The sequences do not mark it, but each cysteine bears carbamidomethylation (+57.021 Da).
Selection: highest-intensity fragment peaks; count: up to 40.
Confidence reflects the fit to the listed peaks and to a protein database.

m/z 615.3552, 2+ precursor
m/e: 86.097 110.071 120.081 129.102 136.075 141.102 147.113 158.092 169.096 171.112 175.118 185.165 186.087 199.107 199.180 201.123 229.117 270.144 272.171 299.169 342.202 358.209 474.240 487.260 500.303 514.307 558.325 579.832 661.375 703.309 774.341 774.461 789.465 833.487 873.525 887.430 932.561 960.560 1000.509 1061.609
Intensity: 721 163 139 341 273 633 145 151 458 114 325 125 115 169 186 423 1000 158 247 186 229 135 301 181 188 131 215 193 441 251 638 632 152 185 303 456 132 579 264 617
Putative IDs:
1. APTSVLFRPNK (firm)
Molecular formula: C56H92N16O15; Precursor mass error: +2.5 ppm; Cleavages seen: 9 of 10; Precursor neutral mass: 1228.696 Da; Stretches of unproven order: P9-N10
Ion assignments:
ion	m/z
Imm-L/I	86.097
Imm-F	120.081
y1-H2O	129.102
a2	141.102
y1	147.113
b2	169.096
int(PT-CO)	171.112
int(PT)	199.107
b3	270.144
y3	358.209
y4	514.307
y10^2	579.832
y5	661.375
y6	774.461
y7	873.525
y8	960.560
y9	1061.609
Probable second peptide in the scan: VEIIANDQGNR, 2+, precursor 614.82. Ions: y1 175.118, b2 229.117, b3 342.202, y4 474.240, y6 703.309, y8 887.430, y9 1000.509

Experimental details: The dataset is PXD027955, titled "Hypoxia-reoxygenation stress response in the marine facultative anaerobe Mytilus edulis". Sample species: Mytilus edulis. Sample details: material: digestive gland mitochondria; extract: phosphoprotein enrichment; treatment: hypoxia-reoxygenation (10 min anoxia, 15 min reoxygenation). Digest: trypsin. The spectra were recorded on Q Exactive.